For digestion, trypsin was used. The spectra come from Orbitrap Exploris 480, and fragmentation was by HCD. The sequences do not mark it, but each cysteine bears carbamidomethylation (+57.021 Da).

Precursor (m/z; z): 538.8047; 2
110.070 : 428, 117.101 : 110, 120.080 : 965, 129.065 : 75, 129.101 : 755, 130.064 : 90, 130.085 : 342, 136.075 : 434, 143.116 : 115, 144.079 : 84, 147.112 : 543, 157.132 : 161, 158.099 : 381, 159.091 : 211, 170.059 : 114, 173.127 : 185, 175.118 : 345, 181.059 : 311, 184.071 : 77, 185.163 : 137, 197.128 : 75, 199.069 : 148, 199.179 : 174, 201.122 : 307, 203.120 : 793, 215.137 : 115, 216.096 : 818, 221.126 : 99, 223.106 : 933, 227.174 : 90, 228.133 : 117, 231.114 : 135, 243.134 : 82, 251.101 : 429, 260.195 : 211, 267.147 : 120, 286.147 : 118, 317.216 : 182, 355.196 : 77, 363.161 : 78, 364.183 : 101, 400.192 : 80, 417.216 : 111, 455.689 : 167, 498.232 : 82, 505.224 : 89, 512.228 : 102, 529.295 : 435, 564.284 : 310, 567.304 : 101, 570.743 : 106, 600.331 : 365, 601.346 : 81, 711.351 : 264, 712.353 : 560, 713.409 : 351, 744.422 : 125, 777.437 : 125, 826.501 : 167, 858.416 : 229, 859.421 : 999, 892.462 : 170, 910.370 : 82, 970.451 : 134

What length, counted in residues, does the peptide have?
Residue count: 10.

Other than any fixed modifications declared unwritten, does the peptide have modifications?
No, none.

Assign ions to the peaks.
y1 +K 147.112; y2 +L 260.195; y3 +G 317.216; y5 +PD 529.295; y6 +A 600.331; y7 +I 713.409; y8 +I 826.501; b2 +SY 251.101; b3 +I 364.183; y1-H2O 129.101; y1-NH3 130.085; a2 223.106; imm(Y) 136.075

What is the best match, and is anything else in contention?
* SYIIAPDGLK: confident, 99%

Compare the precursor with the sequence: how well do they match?
A theoretical m/z of 538.8030 puts the error at +3.2 ppm.

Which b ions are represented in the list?
b2 and b3.